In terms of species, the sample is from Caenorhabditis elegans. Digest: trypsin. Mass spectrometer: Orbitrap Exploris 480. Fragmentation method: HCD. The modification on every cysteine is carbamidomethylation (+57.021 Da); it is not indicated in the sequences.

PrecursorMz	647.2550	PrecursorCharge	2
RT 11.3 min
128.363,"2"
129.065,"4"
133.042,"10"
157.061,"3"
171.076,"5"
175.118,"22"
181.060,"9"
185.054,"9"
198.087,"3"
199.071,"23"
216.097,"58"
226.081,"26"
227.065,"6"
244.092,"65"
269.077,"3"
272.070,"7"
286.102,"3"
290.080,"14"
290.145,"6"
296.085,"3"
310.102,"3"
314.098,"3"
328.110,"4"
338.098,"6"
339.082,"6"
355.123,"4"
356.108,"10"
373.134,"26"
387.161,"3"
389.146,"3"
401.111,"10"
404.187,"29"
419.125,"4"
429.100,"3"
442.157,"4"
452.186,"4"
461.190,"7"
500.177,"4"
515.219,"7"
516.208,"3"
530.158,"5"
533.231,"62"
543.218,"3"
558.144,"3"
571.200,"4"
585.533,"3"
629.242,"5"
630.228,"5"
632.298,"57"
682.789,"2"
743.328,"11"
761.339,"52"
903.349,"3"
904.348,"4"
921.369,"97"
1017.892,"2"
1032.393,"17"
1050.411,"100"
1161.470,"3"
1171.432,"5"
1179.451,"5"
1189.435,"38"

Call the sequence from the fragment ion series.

The precursor ion at m/z 647.2550 carries charge 2+, so its neutral mass is 1292.495 Da.

y ladder, read from the C-terminal end, beginning with water plus a proton (19.018):
y1 175.118: +156.100 = R
y2 290.145: +115.027 = D
y3 404.187: +114.042 = N
y4 533.231: +129.044 = E
y5 632.298: +99.067 = V
y6 761.339: +129.041 = E
y7 921.369: +160.030 = C(+57.02)
y8 1050.411: +129.042 = E
y9 1179.451: +129.040 = E
From the end of the y ladder to the whole peptide (MH+): 114.05 = N

Stepping through the b ions from the N-terminus, beginning from a proton (1.007):
b2 244.092: +243.085 = possibly D + Q, or E + N, or G + W
b3 373.134: +129.042 = E

The peptide that matches is NEECEVENDR, with a calculated mass of 1292.494 Da.

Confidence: 99%
What each peak is: immonium C(cam) (133.042) | y1+ (175.118) | a2+ (216.097) | b2-H2O+ (226.081) | b2-NH3+ (227.065) | b2+ (244.092) | int EC-H2O (272.070) | int EC (290.080) | y2+ (290.145) | b3-H2O+ (355.123) | b3-NH3+ (356.108) | b3+ (373.134) | y3-NH3+ (387.161) | int CEV (389.146) | y3+ (404.187) | y7-H2O++ (452.186) | y7++ (461.190) | y4-H2O+ (515.219) | y4-NH3+ (516.208) | y4+ (533.231) | y5+ (632.298) | y6-H2O+ (743.328) | y6+ (761.339) | y7-NH3+ (904.348) | y7+ (921.369) | y8-H2O+ (1032.393) | y8+ (1050.411) | y9+ (1179.451)